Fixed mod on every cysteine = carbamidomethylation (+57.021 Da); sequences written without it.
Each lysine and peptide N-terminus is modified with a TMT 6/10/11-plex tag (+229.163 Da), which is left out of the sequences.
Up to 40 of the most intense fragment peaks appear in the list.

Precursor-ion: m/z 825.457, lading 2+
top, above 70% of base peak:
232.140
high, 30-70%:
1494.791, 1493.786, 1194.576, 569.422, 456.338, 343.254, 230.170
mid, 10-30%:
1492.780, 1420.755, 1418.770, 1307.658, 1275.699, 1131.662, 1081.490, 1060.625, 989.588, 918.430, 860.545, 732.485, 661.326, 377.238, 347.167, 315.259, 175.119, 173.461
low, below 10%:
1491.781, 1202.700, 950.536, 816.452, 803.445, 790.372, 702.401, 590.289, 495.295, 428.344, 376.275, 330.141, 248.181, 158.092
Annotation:
- 158.092: y1-NH3
- 175.119: y1
- 230.170: intact tag
- 232.140: y2
- 315.259: a1
- 330.141: y3-NH3
- 343.254: b1
- 347.167: y3
- 428.344: a2
- 456.338: b2
- 569.422: b3
- 590.289: y6
- 661.326: y7
- 732.485: b4
- 790.372: y8
- 816.452: p-H2O++
- 860.545: b5
- 918.430: y9
- 989.588: b6
- 1060.625: b7
- 1081.490: y10
- 1131.662: b8
- 1194.576: y11
- 1202.700: b9
- 1307.658: y12
- 1418.770: b11
Top hit: LILYQEAAATN(deam)GR (near certain)
PTMs: deamidation on N11
Molecular formula: C70[13C]4H121N18[15N]O23
Theoretical neutral mass: 1648.8987 Da
Share of listed intensity explained: 75%
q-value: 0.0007
From protein: Nucleoporin NDC1 (NDC1, Q9BTX1)
Location: 380-392
Measured neutral mass: 1648.899 Da
Stretches of unproven order: none

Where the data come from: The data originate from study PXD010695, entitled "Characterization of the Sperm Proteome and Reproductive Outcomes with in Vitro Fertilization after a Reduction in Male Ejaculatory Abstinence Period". Species: Homo sapiens. Recorded for this sample: material: sperm from semen; clinical group: normal. Enzyme: trypsin. MS instrument: Orbitrap Fusion | fragmentation: HCD.